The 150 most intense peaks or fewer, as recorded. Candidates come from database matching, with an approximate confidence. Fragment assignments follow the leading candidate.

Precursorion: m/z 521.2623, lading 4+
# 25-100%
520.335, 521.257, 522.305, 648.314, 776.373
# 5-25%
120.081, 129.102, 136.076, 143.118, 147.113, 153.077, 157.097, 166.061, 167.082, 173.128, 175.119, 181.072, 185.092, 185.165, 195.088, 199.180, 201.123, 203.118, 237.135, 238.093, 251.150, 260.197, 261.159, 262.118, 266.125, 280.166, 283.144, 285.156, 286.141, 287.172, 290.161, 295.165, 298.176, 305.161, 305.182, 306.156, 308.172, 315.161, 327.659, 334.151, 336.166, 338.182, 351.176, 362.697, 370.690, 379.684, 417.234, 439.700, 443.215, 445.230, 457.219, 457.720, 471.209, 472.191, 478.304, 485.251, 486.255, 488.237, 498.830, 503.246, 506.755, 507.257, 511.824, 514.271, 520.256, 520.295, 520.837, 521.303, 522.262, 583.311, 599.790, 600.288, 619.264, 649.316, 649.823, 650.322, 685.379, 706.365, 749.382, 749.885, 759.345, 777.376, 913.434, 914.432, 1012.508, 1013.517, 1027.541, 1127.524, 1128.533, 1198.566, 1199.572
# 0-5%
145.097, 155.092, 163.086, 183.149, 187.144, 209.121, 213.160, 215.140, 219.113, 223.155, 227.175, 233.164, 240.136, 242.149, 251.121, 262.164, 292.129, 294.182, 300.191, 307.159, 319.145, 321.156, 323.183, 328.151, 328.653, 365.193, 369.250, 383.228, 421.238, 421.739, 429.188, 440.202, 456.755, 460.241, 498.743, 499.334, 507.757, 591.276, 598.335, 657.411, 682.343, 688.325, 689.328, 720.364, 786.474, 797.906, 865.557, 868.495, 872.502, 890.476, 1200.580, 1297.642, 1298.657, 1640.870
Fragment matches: 175.119 y1 +R, 338.182 y2 +Y, 485.251 y3 +F, 648.314 y4 +Y, 776.373 y5 +Q, 913.434 y6 +H, 457.219 y6^2+, 1012.508 y7 +V, 506.755 y7^2+, 1127.524 y8 +D, 1198.566 y9 +A, 599.790 y9^2+, 1297.642 y10 +V, 749.382 y12^2+ +SL, 797.906 y13^2+ +P, 181.072 b1 +[Carbamyl]-H, 238.093 b2 +G, 351.176 b3 +I, 488.237 b4 +H, 321.156 y2-NH3, 759.345 y5-NH3, 591.276 y9-NH3^2+, 327.659 b6-H2O^2+, 153.077 a1, 323.183 a3, 460.241 a4, 280.166 PSL-H2O internal, 286.141 VAD internal, 298.176 PSL internal, 300.191 SLV internal, 308.172 GIH internal, 365.193 VHQ internal, 429.188 HQY internal, 583.311 PSLVAD internal, 120.081 immonium F, 136.076 immonium Y, 457.720 y6^2+ isotope, 486.255 y3 isotope, 649.316 y4 isotope, 650.322 y4 2nd isotope, 749.885 y12^2+ isotope, 777.376 y5 isotope, 914.432 y6 isotope, 1013.517 y7 isotope, 1128.533 y8 isotope, 1199.572 y9 isotope, 1200.580 y9 2nd isotope, 1298.657 y10 isotope
Rank 1: [Carbamyl]-HGIHPSLVADVHQYFYR (99%)
PTMs: carbamylation on the N-terminus
Explained intensity: 34%
Observed mass: 2081.020 Da
Order not fixed by the main ion series: S6-L7

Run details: Organism(s): Homo sapiens. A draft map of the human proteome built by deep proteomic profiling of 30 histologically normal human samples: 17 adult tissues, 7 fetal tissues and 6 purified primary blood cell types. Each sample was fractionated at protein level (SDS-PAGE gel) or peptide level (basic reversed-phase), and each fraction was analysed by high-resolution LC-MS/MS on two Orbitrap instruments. Peptides were generated by digestion with trypsin. Note that fragmentation was by HCD.